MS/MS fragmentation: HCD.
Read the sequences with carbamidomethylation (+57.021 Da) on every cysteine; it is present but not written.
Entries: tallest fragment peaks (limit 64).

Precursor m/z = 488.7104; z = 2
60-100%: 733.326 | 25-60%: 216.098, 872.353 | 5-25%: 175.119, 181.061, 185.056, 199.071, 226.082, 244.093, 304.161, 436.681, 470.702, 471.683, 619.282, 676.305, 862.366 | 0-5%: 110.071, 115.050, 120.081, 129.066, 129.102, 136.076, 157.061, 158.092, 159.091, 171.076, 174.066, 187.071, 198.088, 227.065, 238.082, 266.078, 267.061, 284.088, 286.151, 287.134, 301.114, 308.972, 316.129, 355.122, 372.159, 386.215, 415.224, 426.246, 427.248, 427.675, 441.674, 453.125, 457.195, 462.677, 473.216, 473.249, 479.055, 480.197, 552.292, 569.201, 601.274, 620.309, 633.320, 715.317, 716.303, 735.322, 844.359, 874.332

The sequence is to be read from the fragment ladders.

The precursor appears at m/z 488.7104 with charge 2+; its neutral mass is 975.406 Da.

y series, reading in from the C-terminus, initial value water plus a proton (19.018):
y1 175.119: +156.101 = R
y2 304.161: +129.042 = E
y4 619.282: +315.121 = a gap that may be E + W (this step gives no order)
y5 676.305: +57.023 = G
y6 733.326: +57.021 = G
y7 862.366: +129.040 = E
The last y ion falls 114.05 short of MH+, which corresponds to N

Series: b; read from: N-terminus; start: a proton (1.007):
b2 244.093: +243.086 = a gap that may be D + Q, or E + N, or G + W (this step gives no order)
b3 301.114: +57.021 = G

Reading, N- to C-terminus: NEGG[315.121]ER (unresolved stretches are given as masses).

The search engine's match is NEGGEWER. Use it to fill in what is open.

- EW: calculated 315.122, observed 315.121
Calculated mass 975.405 Da; observed 975.406 Da.

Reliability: 0.99
Fragment ions: 175.119 y_1 | 304.161 y_2 | 619.282 y_4 | 676.305 y_5 | 733.326 y_6 | 862.366 y_7 | 244.093 b_2 | 301.114 b_3 | 158.092 y_1-NH3 | 286.151 y_2-H2O | 287.134 y_2-NH3 | 473.216 y_3-NH3 | 601.274 y_4-H2O | 715.317 y_6-H2O | 716.303 y_6-NH3 | 844.359 y_7-H2O | 226.082 b_2-H2O | 227.065 b_2-NH3 | 284.088 b_3-NH3 | 216.098 a_2 | 480.197 precursor-NH3 2+ | 115.050 int(GG) | 187.071 int(EG) | 316.129 int(EW) | 159.091 imm(W)